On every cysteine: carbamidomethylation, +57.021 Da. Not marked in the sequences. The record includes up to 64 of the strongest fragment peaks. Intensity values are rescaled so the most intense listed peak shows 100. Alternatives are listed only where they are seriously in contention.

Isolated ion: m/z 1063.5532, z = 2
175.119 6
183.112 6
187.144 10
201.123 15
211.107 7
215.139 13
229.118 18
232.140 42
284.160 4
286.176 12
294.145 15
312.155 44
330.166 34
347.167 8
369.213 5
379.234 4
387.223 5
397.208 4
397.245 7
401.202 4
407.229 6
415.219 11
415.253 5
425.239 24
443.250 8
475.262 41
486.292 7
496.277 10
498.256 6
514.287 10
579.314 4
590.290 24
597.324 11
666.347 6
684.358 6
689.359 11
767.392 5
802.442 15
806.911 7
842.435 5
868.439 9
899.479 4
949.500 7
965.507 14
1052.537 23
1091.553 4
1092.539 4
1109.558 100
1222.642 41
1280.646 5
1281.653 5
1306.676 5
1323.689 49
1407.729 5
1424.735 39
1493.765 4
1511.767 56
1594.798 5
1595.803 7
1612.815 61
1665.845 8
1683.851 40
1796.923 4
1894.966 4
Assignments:
175.119,y1
187.144,internal TL-CO
201.123,a2
211.107,b2-H2O
215.139,internal TL
229.118,b2
232.140,y2
286.176,internal TLA
312.155,b3-H2O
330.166,b3
347.167,y3
387.223,internal TLAT
415.253,a4
425.239,b4-H2O
443.250,b4
475.262,y4
486.292,a5
496.277,b5-H2O
514.287,b5
590.290,y5
597.324,b6-H2O
684.358,b7-H2O
689.359,y6
802.442,y7
806.911,y15²⁺
842.435,y16²⁺
949.500,y18²⁺
965.507,y8
1052.537,y9
1091.553,y10-H2O
1092.539,y10-NH3
1109.558,y10
1222.642,y11
1323.689,y12
1424.735,y13
1493.765,y14-H2O
1511.767,y14
1594.798,y15-H2O
1595.803,y15-NH3
1612.815,y15
1665.845,y16-H2O
1683.851,y16
1796.923,y17
1894.966,b18
Candidate peptides:
#1 EVTLATSTTLGSYLVDKDGR | very strong
Modified residues: none
Calculated monoisotopic mass: 2125.0903 Da
Error: +0.7 ppm
Intensity explained: 88%
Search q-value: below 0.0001
From protein: Lipoprotein with Yx(FWY)xxD motif (Fjoh_0163, A5FNL6)
Taxon: Flavobacterium johnsoniae
Order not shown by the fragments: E1-V2

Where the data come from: The sample was taken from Flavobacterium johnsoniae UW101. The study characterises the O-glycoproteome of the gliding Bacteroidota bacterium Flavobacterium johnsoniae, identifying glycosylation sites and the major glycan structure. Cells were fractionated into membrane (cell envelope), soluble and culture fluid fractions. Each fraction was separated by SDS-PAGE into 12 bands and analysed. The sample: strain: UW101; extract: SDS-PAGE gel bands, trypsin digest. Protease used: trypsin. Acquired on Orbitrap Fusion Lumos.